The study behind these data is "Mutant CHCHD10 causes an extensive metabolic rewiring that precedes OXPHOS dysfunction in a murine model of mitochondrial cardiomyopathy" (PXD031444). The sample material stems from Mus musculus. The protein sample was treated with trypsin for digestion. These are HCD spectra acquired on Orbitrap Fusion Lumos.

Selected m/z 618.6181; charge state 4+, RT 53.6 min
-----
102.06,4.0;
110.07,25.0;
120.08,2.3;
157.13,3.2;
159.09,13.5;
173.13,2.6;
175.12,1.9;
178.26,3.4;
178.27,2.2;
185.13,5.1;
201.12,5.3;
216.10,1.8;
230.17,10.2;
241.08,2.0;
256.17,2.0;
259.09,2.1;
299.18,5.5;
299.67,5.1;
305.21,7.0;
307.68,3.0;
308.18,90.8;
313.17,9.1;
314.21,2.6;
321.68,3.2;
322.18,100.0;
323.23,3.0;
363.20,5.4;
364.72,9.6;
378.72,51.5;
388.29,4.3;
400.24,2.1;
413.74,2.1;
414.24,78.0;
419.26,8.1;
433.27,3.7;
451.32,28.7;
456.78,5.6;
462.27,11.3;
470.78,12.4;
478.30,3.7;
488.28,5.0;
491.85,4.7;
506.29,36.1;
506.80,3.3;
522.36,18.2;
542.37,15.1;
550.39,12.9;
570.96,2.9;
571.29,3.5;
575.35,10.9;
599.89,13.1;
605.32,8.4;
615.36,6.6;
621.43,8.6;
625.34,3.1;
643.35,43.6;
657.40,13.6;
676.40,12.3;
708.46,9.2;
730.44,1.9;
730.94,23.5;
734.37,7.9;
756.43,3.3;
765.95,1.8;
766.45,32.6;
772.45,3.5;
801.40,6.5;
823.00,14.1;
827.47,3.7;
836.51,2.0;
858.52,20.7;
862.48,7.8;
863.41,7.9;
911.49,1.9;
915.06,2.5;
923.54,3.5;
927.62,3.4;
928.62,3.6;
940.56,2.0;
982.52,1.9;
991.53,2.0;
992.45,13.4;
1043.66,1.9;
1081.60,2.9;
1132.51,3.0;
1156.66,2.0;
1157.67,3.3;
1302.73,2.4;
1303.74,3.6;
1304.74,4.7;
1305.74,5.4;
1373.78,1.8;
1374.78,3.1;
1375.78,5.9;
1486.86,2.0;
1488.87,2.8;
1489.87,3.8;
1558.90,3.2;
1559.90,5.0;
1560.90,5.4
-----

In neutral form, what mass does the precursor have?
That works out to 2470.443 Da: (m/z − 1.00728) × 4.

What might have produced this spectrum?
[+304.2071]-NSHIAIAFDDTK[+304.2071]VK[+304.2071], 0.99

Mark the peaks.
- 110.07: imm H
- 120.08: imm F
- 157.13: internal-IA-CO
- 185.13: internal-IA
- 256.17: internal-AIA
- 305.21: cleaved tag
- 313.17: b3-H2O++
- 322.18: b3++
- 378.72: b4++
- 414.24: b5++
- 419.26: b1
- 451.32: y1
- 462.27: b6-NH3++
- 470.78: b6++
- 478.30: a2
- 488.28: b2-H2O
- 491.85: y3++
- 506.29: b2
- 542.37: y4++
- 550.39: y2
- 599.89: y5++
- 615.36: a3
- 625.34: b3-H2O
- 643.35: b3
- 657.40: y6++
- 730.94: y7++
- 756.43: b4
- 766.45: y8++
- 823.00: y9++
- 827.47: b5
- 858.52: y10++
- 915.06: y11++
- 940.56: b6